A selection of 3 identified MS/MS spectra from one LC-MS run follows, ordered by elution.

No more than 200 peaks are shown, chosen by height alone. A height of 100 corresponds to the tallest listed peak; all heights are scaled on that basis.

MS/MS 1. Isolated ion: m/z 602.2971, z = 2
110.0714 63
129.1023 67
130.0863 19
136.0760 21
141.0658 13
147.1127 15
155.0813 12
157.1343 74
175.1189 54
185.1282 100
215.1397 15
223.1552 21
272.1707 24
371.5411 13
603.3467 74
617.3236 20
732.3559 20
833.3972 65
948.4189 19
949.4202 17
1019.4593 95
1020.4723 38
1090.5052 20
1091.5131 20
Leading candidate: LAADTDEELAR (firm)
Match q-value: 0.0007
Peak identities: 175.1189 y1, 617.3236 y5, 732.3559 y6, 833.3972 y7, 948.4189 y8, 1019.4593 y9, 1090.5052 y10, 185.1282 b2, 157.1343 a2, 949.4202 y8 M+1, 1091.5131 y10 M+1

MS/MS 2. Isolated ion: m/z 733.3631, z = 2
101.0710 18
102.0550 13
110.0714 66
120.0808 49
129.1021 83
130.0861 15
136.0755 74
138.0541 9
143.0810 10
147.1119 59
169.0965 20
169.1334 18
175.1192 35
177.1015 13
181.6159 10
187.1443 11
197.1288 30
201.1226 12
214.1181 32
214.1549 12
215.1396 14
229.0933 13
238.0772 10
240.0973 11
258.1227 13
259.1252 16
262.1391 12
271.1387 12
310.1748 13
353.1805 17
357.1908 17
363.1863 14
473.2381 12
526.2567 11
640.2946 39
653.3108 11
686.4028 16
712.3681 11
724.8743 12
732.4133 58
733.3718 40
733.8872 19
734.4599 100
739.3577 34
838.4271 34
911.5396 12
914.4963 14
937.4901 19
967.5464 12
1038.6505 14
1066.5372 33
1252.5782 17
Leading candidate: VNGEEVVVNYTDK (firm)
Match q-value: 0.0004
Peak identities: 147.1119 y1, 262.1391 y2, 363.1863 y3, 640.2946 y5, 739.3577 y6, 838.4271 y7, 937.4901 y8, 1066.5372 y9, 214.1181 b2, 271.1387 b3, 129.1021 y1-H2O, 130.0861 y1-NH3, 102.0550 imm(E), 136.0755 imm(Y)

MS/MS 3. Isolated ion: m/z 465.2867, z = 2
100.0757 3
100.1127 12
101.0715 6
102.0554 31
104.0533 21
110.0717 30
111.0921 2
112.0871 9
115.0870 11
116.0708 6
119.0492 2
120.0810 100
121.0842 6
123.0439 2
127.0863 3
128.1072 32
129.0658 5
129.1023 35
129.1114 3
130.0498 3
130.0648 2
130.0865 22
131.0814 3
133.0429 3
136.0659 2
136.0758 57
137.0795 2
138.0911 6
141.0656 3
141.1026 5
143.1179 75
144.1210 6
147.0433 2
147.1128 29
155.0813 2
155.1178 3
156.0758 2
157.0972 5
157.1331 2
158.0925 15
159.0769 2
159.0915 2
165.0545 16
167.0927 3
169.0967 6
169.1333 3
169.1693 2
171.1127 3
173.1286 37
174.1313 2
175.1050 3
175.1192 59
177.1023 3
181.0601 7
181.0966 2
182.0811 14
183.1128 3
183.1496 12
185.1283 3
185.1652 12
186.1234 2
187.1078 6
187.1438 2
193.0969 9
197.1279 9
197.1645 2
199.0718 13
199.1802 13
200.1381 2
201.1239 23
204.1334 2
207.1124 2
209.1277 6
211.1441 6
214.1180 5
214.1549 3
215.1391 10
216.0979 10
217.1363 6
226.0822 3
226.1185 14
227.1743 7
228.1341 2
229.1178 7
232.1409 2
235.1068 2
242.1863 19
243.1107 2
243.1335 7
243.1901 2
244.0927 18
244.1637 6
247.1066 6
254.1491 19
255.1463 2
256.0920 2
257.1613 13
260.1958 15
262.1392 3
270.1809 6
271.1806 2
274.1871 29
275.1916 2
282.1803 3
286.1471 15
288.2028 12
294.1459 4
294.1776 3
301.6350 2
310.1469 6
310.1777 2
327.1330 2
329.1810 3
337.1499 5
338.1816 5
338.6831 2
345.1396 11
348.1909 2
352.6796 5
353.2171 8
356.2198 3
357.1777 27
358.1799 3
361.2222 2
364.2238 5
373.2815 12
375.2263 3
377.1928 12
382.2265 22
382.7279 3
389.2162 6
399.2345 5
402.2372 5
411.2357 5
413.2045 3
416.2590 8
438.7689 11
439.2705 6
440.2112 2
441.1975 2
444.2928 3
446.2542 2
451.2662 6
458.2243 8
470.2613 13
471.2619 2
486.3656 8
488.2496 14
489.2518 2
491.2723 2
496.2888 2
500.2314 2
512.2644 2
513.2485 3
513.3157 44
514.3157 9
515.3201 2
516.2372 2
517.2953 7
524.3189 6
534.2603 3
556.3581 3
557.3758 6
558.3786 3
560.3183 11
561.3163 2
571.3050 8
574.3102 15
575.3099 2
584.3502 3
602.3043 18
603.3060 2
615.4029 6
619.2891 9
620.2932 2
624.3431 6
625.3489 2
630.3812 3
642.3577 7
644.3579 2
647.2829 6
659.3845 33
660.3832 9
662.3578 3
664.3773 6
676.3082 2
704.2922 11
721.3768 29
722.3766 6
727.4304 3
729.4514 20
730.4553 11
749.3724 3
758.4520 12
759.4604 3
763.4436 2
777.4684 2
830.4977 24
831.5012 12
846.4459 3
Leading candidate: VTNELLLK (good)
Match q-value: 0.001
Peak identities: 147.1128 y1, 260.1958 y2, 373.2815 y3, 486.3656 y4, 615.4029 y5, 729.4514 y6, 830.4977 y7, 201.1239 b2, 129.1023 y1-H2O, 130.0865 y1-NH3, 242.1863 y2-H2O, 356.2198 y6-H2O²⁺, 183.1128 b2-H2O, 173.1286 a2, 102.0554 imm(E), 174.1313 a2 M+1, 243.1901 y2-H2O M+1, 730.4553 y6 M+1, 831.5012 y7 M+1

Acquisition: Cleaved with trypsin. The mass spectrometer used was Q Exactive HF, with HCD as the fragmentation method.